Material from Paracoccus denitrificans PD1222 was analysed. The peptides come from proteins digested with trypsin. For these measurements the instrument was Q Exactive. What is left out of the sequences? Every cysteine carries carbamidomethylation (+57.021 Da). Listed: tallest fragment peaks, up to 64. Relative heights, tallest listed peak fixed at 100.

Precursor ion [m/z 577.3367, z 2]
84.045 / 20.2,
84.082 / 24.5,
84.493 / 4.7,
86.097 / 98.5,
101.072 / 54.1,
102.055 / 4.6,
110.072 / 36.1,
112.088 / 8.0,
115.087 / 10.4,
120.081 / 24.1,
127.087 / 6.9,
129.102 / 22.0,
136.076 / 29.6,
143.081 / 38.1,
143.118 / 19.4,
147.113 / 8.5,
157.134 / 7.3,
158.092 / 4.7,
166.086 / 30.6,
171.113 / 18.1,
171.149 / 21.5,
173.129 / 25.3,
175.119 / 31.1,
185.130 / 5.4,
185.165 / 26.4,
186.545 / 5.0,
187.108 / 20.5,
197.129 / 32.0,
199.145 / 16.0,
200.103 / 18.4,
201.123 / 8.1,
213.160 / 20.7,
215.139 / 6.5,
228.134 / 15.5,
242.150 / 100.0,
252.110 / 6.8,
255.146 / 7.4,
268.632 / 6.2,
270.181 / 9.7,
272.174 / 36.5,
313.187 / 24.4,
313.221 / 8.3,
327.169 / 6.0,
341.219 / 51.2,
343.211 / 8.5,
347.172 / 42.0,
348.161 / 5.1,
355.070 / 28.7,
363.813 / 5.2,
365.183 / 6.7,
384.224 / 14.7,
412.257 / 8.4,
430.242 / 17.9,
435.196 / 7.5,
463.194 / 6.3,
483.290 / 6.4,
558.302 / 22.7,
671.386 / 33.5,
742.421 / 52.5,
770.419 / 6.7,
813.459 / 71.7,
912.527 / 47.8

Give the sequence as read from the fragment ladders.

The precursor appears at m/z 577.3367 with charge 2+; its neutral mass is 1152.659 Da.

Reading the y ions from the C-terminus, with water plus a proton (19.018) as the start:
y1 175.119: +156.101 = R
y2 272.174: +97.055 = P
y3 343.211: +71.037 = A
y4 430.242: +87.031 = S
y5 558.302: +128.060 = Q
y6 671.386: +113.084 = L/I
y7 742.421: +71.035 = A
y8 813.459: +71.038 = A
y9 912.527: +99.068 = V
Interval from the last y ion to the full peptide (MH+): 241.14 = a gap that could be L/I + Q

b series from the N-terminal end, starting value H+ (1.007):
b2 143.081: +142.074 = maybe A + A
b3 242.150: +99.069 = V
b4 341.219: +99.069 = V
b5 412.257: +71.038 = A
b6 483.290: +71.033 = A

Sequence with mass gaps: [142.074]VVAALQSAPR. L is written for L/I.

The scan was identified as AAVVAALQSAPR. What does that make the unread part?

AA accounts for the 142.074 gap (calc. 142.074).
Its calculated mass is 1152.662 Da, and the precursor gives 1152.659.

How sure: 99%
Fragment matches: 175.119 = y1+ | 272.174 = y2+ | 343.211 = y3+ | 430.242 = y4+ | 558.302 = y5+ | 671.386 = y6+ | 742.421 = y7+ | 813.459 = y8+ | 912.527 = y9+ | 143.081 = b2+ | 242.150 = b3+ | 341.219 = b4+ | 412.257 = b5+ | 483.290 = b6+ | 158.092 = y1-NH3+ | 255.146 = y2-NH3+ | 115.087 = a2+ | 143.118 = internal-AV-CO | 157.134 = internal-AL-CO | 171.113 = internal-AV | 171.149 = internal-VV-CO | 185.130 = internal-AL | 199.145 = internal-VV | 270.181 = internal-AVV | 313.187 = internal-ALQ | 384.224 = internal-AALQ | 84.045 = imm Q-NH3 | 86.097 = imm L/I | 101.072 = imm Q | 112.088 = imm R-NH3